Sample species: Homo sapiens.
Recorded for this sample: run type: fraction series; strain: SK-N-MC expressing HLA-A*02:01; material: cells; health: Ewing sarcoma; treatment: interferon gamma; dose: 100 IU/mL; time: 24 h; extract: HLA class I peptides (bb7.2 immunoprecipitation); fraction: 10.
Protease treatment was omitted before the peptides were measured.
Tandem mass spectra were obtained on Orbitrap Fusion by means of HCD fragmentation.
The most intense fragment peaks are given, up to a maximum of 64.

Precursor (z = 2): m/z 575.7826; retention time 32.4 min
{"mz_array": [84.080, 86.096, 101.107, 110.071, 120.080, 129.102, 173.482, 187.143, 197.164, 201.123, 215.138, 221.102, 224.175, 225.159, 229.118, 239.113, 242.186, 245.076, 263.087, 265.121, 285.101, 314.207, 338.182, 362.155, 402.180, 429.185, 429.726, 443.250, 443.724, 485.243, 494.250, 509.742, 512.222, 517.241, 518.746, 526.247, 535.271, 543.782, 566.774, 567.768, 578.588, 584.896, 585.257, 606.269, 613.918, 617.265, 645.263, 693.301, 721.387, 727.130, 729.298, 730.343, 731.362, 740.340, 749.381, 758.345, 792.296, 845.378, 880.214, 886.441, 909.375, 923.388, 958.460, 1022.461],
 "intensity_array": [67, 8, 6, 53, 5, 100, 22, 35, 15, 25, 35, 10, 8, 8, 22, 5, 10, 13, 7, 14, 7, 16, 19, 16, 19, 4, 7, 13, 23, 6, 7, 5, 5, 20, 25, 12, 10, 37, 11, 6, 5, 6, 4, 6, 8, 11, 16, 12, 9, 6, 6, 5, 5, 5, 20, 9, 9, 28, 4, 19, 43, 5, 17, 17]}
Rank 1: KLSESGFHM[Oxidation]V
Certainty: 99%
Mods: oxidation on M9
Calculated mass: 1149.5488 Da
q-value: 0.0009
Order not shown by the fragments: S3-E4, G6-F7
Peak assignments: 84.080 (imm K-17), 110.071 (imm H), 909.375 (y8), 543.782 (prec-64^2), 845.378 (y8-64), 201.123 (y2-64), 443.724 (b8^2), 517.241 (b9^2), 749.381 (b7), 338.182 (y3-64), 886.441 (b8), 402.180 (y3), 1022.461 (y9), 958.460 (y9-64), 265.121 (y2), 693.301 (y6), 566.774 (prec-18^2), 242.186 (b2), 758.345 (y7-64), 721.387 (a7), 86.096 (imm L/I), 224.175 (b2-18), 225.159 (b2-17), 606.269 (y5), 101.107 (a1), 120.080 (imm F), 429.185 (int SGFH)